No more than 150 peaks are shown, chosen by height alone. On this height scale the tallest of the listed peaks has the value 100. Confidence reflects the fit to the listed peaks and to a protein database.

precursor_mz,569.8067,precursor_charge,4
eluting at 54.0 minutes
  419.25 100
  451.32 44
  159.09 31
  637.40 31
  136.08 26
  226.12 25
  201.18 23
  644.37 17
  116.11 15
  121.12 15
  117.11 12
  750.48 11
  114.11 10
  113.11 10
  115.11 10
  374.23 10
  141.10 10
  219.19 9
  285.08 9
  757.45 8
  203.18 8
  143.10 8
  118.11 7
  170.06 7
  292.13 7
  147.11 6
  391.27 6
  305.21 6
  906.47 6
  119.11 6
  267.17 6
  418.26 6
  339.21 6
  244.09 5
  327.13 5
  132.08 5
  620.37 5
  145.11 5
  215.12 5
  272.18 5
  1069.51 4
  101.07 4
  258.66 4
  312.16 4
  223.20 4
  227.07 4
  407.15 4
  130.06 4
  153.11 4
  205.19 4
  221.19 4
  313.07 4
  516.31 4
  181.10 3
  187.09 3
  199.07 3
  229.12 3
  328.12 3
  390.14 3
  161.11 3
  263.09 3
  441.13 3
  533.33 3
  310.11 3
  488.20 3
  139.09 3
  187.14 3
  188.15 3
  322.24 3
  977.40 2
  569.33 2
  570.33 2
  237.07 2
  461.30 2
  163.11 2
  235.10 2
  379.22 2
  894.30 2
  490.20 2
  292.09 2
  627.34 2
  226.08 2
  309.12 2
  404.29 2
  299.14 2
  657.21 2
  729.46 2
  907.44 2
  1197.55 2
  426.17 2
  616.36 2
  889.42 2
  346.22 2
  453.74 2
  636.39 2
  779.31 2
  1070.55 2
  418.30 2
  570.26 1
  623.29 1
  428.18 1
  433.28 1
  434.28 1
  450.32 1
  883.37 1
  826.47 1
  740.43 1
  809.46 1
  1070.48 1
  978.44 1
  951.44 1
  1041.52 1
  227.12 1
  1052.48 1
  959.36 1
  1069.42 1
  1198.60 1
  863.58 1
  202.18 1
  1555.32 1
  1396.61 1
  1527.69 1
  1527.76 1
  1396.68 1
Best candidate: [iTRAQ8plex]-NPQLC[Methylthio]YQDTILWK[iTRAQ8plex] (0.99)
PTMs: an iTRAQ 8-plex tag on the N-terminus, methylthio (MMTS) blocking on C5 and an iTRAQ 8-plex tag on K13 | Explained intensity: 61% | Bond coverage: 9 of 12 | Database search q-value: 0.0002 | Protein match: Receptor tyrosine-protein kinase erbB-2 (ERBB2, P04626) | Taxon: Homo sapiens | Order not shown by the fragments: C5-Y6, Q7-T9
Assignments: 419.25 (b1); 451.32 (y1); 159.09 (W immonium); 637.40 (y2); 136.08 (Y immonium); 226.12 (internal-PQ); 644.37 (b3); 116.11 (reporter ion); 121.12 (reporter ion); 117.11 (reporter ion); 750.48 (y3); 114.11 (reporter ion); 113.11 (reporter ion); 115.11 (reporter ion); 285.08 (internal-C[Methylthio]Y-CO); 757.45 (b4); 118.11 (reporter ion); 292.13 (internal-YQ); 391.27 (a1); 119.11 (reporter ion); 244.09 (internal-QD); 620.37 (y2-NH3); 1069.51 (b6); 313.07 (internal-C[Methylthio]Y); 516.31 (b2); 263.09 (internal-LC[Methylthio]); 488.20 (internal-PQLC[Methylthio]); 627.34 (b3-NH3); 729.46 (a4); 616.36 (a3); 889.42 (b5-NH3); 740.43 (b4-NH3); 1041.52 (a6); 227.12 (internal-PQ isotope); 1052.48 (b6-NH3); 863.58 (y4); 1396.61 (b9-NH3)

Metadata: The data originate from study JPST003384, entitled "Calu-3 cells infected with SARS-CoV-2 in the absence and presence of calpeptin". The sample is from Homo sapiens. Sample details: strain: Calu-3; material: cells. enzyme=trypsin. Tandem mass spectra were obtained on TripleTOF 5600.